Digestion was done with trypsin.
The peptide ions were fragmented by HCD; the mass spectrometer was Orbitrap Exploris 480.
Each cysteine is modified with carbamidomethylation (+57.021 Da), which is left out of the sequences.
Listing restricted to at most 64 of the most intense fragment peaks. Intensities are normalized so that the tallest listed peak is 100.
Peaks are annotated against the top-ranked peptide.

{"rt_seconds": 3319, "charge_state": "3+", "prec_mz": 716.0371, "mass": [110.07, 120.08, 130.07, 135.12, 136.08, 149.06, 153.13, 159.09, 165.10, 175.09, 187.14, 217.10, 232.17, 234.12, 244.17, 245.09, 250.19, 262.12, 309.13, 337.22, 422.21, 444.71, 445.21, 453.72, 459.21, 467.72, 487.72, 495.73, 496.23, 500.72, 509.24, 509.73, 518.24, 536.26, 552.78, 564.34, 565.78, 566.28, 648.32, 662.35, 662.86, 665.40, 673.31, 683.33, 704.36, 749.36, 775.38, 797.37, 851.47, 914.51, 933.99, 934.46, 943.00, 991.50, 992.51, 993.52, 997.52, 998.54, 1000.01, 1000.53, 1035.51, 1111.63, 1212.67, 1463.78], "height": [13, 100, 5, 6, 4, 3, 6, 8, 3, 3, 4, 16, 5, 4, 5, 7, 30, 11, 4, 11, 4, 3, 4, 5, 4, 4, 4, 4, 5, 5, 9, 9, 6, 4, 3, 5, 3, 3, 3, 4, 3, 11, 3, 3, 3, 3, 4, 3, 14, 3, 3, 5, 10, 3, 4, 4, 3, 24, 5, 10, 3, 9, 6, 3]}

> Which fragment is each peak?
110.07 -> imm(H) | 120.08 -> imm(F) | 135.12 -> y1-H2O | 153.13 -> y1 | 159.09 -> imm(W) | 232.17 -> y2-H2O | 234.12 -> a2 | 245.09 -> b2-NH3 | 250.19 -> y2 | 262.12 -> b2 | 309.13 -> int(GGGH) | 337.22 -> y3 | 422.21 -> int(GHIN) | 459.21 -> b9-NH3^2 | 467.72 -> b9^2 | 509.24 -> b10-H2O^2 | 509.73 -> b10-NH3^2 | 518.24 -> b10^2 | 564.34 -> y5 | 565.78 -> b11-H2O^2 | 566.28 -> b11-NH3^2 | 648.32 -> b12^2 | 665.40 -> y6 | 683.33 -> b7 | 797.37 -> b8 | 851.47 -> y7 | 933.99 -> y17-H2O^2 | 943.00 -> y17^2 | 991.50 -> y18-NH3^2 | 998.54 -> y8 | 1000.01 -> y18^2 | 1111.63 -> y9 | 1212.67 -> y10 | 1463.78 -> y12

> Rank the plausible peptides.
FNGGGHINHTIFWTNLSPK[Label:13C(6)] (firm)

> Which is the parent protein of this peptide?
Superoxide dismutase [Mn], mitochondrial (Sod2, P09671), residues 90 to 108.

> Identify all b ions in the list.
b2, b7, b8, b9, b10 and b12.

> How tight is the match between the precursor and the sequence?
Compared with the calculated m/z (716.0357), the error amounts to +2.0 ppm.